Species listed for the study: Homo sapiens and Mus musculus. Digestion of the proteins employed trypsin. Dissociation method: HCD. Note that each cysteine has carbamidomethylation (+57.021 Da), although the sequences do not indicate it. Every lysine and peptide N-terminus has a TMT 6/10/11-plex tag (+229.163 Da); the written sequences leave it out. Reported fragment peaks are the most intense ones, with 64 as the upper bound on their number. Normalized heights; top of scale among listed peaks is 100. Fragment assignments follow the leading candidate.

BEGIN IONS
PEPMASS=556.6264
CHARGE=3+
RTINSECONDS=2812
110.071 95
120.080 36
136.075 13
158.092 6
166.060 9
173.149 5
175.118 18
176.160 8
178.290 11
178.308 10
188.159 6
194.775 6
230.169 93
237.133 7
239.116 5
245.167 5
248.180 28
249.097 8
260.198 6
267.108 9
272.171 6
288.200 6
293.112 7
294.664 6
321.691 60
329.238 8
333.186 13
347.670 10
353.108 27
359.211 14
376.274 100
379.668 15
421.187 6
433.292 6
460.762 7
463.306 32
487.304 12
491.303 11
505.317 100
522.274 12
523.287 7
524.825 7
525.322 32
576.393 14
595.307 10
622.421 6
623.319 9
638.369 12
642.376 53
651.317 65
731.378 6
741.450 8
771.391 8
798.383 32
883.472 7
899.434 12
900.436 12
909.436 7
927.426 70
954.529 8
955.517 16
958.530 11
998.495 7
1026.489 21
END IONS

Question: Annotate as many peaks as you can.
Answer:
- y1, 376.274
- y2, 505.317
- y3, 642.376
- y3²⁺, 321.691
- b1, 359.211
- b2, 522.274
- b3, 651.317
- b4, 798.383
- b5, 927.426
- b6, 1026.489
- y2-H2O, 487.304
- a3, 623.319
- a5, 899.434
- a6, 998.495
- internal VH, 237.133
- internal HE-H2O, 249.097
- internal HE, 267.108
- internal YE, 293.112
- imm. H, 110.071
- imm. F, 120.080
- imm. Y, 136.075
- whole tag, 230.169
- a5 iso1, 900.436

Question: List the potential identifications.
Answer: EYEFEVHEK (almost certain)

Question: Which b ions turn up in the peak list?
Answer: b1, b2, b3, b4, b5 and b6.

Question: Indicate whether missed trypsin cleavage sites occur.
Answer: No missed sites.